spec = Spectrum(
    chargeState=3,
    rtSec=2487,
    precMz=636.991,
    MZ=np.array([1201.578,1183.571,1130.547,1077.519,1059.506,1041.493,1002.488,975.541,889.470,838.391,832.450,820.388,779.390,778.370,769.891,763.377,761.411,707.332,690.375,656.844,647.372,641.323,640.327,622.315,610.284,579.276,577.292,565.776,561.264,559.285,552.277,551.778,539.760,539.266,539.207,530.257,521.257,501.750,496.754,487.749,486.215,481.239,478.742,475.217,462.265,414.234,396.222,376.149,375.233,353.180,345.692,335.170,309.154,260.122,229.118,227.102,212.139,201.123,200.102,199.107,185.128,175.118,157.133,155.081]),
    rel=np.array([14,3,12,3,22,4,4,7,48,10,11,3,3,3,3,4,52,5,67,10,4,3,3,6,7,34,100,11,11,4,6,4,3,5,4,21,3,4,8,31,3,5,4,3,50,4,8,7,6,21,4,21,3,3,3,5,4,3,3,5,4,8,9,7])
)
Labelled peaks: 577.292 (y5) | 690.375 (y6) | 761.411 (y7) | 462.265 (y4) | 889.470 (y9) | 579.276 (b6) | 1059.506 (b12-H2O) | 353.180 (b4) | 335.170 (b4-H2O) | 1201.578 (b14-H2O) | 1130.547 (b13-H2O) | 832.450 (y8) | 561.264 (b6-H2O) | 656.844 (y14-H2O(2+)) | 157.133 (AL-CO internal) | 175.118 (y1) | 155.081 (b2) | 375.233 (y3) | 227.102 (PE internal) | 199.107 (PT internal) | 1002.488 (b11-H2O) | 185.128 (AL internal) | 559.285 (y5-H2O) | 345.692 (y6(2+)) | 229.118 (LD internal) | 200.102 (GAA internal) | 769.891 (y16-H2O(2+)) | 1077.519 (b12) | 201.123 (SL internal)
Likeliest peptide: PGPTPEPSGSLGAALDSSLR
Reliability: secure, 99%
Not ruled out: none close
Modified residues: none
Theoretical neutral mass: 1907.9589 Da
Matched intensity: 72%
Backbone bonds with an ion: 11 of 19
Observed mass: 1907.951 Da

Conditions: The biological source of the sample is Homo sapiens. The protease here was trypsin. MS2 fragmentation method: HCD.